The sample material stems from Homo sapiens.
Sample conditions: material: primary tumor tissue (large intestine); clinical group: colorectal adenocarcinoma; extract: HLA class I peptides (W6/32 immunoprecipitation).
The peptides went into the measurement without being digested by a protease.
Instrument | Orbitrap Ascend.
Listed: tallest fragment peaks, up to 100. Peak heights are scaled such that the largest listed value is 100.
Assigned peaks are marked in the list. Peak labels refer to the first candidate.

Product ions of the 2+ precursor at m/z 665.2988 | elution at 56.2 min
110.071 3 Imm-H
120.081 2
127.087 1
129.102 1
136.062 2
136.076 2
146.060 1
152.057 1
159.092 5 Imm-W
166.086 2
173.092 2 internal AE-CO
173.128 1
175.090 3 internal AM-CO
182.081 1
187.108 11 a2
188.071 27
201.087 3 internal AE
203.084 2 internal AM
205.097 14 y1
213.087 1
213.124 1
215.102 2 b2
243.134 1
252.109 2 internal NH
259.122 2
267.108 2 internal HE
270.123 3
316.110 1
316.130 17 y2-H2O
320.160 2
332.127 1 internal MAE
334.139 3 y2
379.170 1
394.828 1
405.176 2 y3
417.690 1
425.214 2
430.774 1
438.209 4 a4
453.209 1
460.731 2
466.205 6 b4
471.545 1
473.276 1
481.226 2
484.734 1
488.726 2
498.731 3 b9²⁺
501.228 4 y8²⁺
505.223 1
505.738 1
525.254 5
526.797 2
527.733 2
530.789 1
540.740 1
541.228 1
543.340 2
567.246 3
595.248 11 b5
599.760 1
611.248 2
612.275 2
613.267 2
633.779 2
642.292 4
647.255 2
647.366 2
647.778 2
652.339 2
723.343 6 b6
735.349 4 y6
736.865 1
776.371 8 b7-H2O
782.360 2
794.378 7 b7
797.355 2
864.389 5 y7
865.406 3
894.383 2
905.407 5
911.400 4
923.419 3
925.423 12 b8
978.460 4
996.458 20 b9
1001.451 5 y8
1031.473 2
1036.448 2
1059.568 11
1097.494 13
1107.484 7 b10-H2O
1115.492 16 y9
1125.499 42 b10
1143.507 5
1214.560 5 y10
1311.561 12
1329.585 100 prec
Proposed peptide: DVNHEKAMAEW
Conf.: almost certain
PTMs: none; Theoretical neutral mass: 1328.5819 Da; Share of listed intensity explained: 65%; Bonds covered: 10 of 10; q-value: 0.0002; Organism: Homo sapiens; Stretches of unproven order: none